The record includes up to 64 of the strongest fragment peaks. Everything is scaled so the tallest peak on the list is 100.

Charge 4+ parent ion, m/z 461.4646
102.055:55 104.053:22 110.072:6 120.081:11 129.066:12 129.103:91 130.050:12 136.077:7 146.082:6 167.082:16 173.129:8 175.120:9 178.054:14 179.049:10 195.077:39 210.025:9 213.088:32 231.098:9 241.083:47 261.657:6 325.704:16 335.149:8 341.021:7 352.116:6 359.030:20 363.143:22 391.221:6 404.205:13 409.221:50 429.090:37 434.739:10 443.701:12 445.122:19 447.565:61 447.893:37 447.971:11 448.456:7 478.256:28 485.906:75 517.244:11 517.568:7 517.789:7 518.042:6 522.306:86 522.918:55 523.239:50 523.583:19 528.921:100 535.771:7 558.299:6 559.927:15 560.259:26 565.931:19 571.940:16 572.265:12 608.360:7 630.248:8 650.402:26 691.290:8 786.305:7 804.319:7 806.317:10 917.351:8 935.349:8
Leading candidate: EEEDNRDSSMKLSFR
Confidence: 99%
Mods: none
Formula: C74H119N23O30S
Monoisotopic mass: 1841.8214 Da
Precursor error: +4.3 ppm
Cleavages seen: 12 of 14
Measured neutral mass: 1841.829 Da
Stretches of unproven order: N5-R6, S13-F14
Fragment matches: 528.921 is y13+++, 522.306 is y4, 485.906 is y12+++, 447.565 is y11+++, 102.055 is a1, 409.221 is y3, 241.083 is b2-H2O, 478.256 is y8++, 650.402 is y5, 104.053 is imm(M), 571.940 is y14+++, 325.704 is y5++, 120.081 is imm(F), 434.739 is y7++, 231.098 is a2, 175.120 is y1, 535.771 is y9++, 391.221 is y6++, 261.657 is y4++

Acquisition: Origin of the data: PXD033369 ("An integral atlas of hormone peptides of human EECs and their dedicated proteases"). The analysed material came from Homo sapiens. Experimental condition: genotype: wild type. Sample preparation did not include digestion with a protease. These spectra were measured on Orbitrap Exploris 480.